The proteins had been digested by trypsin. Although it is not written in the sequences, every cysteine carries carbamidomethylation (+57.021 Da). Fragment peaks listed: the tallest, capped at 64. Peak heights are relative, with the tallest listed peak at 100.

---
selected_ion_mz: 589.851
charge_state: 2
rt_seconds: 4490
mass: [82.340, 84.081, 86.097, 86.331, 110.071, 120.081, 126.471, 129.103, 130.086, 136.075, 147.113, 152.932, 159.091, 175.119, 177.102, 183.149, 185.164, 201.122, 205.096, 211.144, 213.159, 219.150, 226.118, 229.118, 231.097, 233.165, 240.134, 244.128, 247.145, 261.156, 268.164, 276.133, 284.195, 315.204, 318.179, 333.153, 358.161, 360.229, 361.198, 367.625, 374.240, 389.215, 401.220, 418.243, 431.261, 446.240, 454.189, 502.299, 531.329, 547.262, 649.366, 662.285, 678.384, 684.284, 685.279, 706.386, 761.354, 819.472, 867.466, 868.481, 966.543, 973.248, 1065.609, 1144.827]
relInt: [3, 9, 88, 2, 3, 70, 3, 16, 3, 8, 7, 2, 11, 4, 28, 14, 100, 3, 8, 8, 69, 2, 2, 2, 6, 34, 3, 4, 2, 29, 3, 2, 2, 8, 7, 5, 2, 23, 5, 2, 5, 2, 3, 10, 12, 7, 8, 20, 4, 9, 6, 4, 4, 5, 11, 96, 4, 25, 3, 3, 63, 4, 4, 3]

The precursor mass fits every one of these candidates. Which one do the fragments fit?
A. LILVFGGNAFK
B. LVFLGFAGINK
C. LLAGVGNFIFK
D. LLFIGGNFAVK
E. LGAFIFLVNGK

Choose B, LVFLGFAGINK. Matches among the b and y ions: 2 for A, 12 for B, 2 for C, 4 for D and 6 for E.

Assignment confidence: firm
What each peak is:
  185.164 a2
  706.386 y7
  86.097 imm(L/I)
  120.081 imm(F)
  213.159 b2
  966.543 y9
  261.156 y2
  177.102 GF-CO internal
  819.472 y8
  360.229 b3
  502.299 y5
  129.103 y1-H2O
  431.261 y4
  84.081 imm(K-NH3)
  205.096 GF internal
  318.179 FLG internal
  147.113 y1
  649.366 y6
  333.153 GFAG internal
  374.240 y3
  244.128 y2-NH3
  1065.609 y10
  130.086 y1-NH3
  247.145 VF internal
  389.215 LGFA internal
  276.133 GFA internal
  219.150 VF-CO internal